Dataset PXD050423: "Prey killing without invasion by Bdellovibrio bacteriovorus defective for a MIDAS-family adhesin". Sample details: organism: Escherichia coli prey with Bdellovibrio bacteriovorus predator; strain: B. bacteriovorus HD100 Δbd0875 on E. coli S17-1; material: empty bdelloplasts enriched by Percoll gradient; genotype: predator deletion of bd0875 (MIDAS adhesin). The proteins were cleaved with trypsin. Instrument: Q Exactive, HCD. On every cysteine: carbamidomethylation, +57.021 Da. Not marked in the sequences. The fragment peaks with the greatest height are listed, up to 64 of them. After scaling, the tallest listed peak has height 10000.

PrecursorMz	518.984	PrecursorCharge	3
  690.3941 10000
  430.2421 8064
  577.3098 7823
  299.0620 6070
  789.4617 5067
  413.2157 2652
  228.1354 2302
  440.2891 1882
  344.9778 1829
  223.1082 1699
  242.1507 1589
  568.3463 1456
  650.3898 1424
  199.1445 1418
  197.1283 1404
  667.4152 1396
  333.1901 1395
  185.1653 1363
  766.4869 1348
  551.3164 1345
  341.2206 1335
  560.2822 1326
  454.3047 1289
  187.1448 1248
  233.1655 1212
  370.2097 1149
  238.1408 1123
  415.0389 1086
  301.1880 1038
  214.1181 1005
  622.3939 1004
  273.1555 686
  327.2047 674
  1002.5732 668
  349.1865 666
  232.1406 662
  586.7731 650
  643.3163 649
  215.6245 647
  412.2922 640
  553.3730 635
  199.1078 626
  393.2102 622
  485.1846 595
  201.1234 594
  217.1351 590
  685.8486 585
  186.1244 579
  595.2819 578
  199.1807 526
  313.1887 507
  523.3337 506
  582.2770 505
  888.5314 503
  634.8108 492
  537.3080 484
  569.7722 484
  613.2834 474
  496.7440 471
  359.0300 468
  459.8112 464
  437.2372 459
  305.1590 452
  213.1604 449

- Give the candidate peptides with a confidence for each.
  VVAGLLNVVIFPTGR - 99%

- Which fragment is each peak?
  185.17 = int(VI-CO) | 186.12 = int(NV-CO) | 199.11 = int(PT) | 199.14 = b2 | 213.16 = int(VI) | 214.12 = int(NV) | 215.62 = y4(2+) | 228.14 = int(LN) | 232.14 = y2 | 242.15 = int(AGL) | 313.19 = int(NVV) | 327.20 = b4 | 333.19 = y3 | 341.22 = int(LLN) | 412.29 = a5 | 413.22 = y4-NH3 | 430.24 = y4 | 440.29 = b5 | 553.37 = b6 | 560.28 = y5-NH3 | 577.31 = y5 | 650.39 = b7-NH3 | 667.42 = b7 | 690.39 = y6 | 766.49 = b8 | 789.46 = y7 | 888.53 = y8 | 1002.57 = y9

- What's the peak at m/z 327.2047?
  The peak at m/z 327.2047 is b4: the first 4 residues (VVAG), charge 1+.

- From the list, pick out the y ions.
  y2, y3, y4, y5, y6, y7, y8 and y9.